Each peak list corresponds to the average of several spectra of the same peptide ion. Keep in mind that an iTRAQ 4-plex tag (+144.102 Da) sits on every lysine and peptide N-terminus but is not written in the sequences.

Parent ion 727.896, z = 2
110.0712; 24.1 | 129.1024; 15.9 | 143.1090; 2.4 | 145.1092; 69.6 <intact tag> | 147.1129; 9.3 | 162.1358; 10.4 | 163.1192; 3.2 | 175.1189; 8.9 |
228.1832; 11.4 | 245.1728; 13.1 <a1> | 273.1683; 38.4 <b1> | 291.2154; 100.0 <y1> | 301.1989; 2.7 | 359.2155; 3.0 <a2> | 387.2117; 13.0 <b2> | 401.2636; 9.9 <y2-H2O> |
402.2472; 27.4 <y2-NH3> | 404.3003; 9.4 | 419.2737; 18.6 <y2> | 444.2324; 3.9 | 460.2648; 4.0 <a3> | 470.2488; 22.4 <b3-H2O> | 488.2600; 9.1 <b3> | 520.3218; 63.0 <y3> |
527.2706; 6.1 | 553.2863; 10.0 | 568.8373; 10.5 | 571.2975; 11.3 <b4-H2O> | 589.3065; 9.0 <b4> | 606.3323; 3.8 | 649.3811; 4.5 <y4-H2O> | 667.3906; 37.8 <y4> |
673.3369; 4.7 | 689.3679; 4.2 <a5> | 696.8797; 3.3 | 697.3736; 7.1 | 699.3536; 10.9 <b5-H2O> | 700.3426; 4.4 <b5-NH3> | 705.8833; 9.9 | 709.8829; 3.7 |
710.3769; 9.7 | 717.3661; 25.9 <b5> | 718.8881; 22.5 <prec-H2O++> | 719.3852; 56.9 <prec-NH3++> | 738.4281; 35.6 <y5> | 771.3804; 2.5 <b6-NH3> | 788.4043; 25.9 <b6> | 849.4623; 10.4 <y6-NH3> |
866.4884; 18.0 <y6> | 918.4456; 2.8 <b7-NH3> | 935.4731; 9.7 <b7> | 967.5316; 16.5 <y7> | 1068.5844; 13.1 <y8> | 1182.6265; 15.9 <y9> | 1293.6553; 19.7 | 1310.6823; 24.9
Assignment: QNTTQAFTQK
Probability correct: 0.99
Calculated monoisotopic mass: 1453.7769 Da
Intensity explained: 77%
Order not fixed by the main ion series: none

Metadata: The material is from Plasmodium falciparum. Note that fragmentation was by HCD.